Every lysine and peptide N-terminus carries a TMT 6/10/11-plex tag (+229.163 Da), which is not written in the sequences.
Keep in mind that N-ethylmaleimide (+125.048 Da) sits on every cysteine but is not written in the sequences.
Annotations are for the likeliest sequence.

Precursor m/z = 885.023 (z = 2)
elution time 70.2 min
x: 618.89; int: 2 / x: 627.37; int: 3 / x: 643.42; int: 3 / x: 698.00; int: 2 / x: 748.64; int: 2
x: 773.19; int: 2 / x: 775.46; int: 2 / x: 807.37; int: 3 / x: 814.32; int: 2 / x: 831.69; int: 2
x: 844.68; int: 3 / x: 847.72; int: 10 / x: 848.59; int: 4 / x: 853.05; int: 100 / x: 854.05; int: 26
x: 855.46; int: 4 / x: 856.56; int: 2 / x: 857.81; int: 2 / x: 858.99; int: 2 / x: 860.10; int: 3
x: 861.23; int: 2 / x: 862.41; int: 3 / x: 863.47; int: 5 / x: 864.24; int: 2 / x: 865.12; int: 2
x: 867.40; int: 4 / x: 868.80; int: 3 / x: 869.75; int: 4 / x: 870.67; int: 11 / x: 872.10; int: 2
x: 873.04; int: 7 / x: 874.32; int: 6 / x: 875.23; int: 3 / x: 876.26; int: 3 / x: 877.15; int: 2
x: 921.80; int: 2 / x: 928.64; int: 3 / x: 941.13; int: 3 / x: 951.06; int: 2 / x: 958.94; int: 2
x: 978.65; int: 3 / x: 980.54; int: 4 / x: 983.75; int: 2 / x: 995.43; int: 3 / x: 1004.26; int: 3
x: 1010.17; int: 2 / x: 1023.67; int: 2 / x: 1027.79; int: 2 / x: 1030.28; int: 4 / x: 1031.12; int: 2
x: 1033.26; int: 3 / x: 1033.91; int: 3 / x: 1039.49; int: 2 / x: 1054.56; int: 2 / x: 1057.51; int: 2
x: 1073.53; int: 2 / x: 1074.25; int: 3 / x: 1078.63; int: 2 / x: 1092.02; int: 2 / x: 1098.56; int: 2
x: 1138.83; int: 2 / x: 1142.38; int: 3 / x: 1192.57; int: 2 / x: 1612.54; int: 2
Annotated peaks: y7 at 643.42; y11 at 995.43; y12 at 1142.38; b4 at 627.37; b6-NH3 at 814.32
Possible peptides:
1) IGLNM(ox)GPVVAGVIGAR (prob. 0.90)
PTMs: oxidation on M5 | Formula: C75[13C]4H138N21[15N]O21S | Theoretical neutral mass: 1768.0232 Da | Explained intensity: 4% | Bond coverage: 3 of 15 | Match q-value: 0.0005 | Observed mass: 1768.031 Da

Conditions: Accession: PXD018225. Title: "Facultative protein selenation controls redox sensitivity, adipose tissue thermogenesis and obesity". Organism: Mus musculus. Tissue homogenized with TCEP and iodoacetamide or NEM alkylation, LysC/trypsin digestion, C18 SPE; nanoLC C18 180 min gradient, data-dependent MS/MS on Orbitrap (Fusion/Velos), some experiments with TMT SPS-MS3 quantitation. The proteins were cleaved with trypsin. For these measurements the instrument was LTQ Orbitrap Velos and fragmentation was done by CID. Fragments were measured at unit resolution, so match them within 0.5 m/z.